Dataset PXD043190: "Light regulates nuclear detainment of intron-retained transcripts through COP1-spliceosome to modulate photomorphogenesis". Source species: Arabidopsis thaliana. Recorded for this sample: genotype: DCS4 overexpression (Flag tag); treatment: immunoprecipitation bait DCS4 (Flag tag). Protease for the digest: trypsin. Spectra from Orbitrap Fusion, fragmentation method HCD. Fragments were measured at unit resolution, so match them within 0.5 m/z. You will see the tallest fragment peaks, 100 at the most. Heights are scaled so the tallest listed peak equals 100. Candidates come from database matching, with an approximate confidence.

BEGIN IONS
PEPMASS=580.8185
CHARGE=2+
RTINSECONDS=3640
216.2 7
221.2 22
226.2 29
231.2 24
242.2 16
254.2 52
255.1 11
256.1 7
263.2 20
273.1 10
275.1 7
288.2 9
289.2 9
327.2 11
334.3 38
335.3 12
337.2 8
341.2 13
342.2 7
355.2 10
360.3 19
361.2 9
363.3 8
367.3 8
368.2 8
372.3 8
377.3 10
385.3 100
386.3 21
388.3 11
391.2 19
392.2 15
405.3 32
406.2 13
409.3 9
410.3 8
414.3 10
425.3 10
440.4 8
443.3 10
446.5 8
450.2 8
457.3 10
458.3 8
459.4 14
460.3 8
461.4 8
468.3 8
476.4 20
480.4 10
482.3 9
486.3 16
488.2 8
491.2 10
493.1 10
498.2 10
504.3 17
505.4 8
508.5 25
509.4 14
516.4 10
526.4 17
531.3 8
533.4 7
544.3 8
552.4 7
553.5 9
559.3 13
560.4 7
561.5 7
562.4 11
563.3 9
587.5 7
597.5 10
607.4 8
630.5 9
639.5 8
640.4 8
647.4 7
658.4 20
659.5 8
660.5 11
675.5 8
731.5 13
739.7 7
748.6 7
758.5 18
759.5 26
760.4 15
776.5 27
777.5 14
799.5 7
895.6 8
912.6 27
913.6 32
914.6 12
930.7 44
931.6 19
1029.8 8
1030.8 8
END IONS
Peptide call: YGIAVGNTPGVL 99%
Modified residues: none; Calculated monoisotopic mass: 1159.6237 Da; Precursor mass error: -1.1 ppm; Bonds covered: 8 of 11; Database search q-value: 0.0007; Cleavage: one end was not made by the enzyme; Order not shown by the fragments: Y1-G2, G6-N7, V11-L12
Peak identities: 231.2 y2, 288.2 y3, 385.3 y4, 221.2 b2, 334.3 b3, 405.3 b4, 504.3 b5, 675.5 b7, 776.5 b8, 930.7 b10, 367.3 y4-H2O, 544.3 b6-NH3, 658.4 b7-NH3, 758.5 b8-H2O, 759.5 b8-NH3, 913.6 b10-NH3, 377.3 a4, 476.4 a5, 533.4 a6, 748.6 a8, 486.3 b5-H2O or y5, 386.3 y4 13C, 505.4 b5 13C, 659.5 b7-NH3 13C, 760.4 b8-NH3 13C, 777.5 b8 13C, 914.6 b10-NH3 13C, 931.6 b10 13C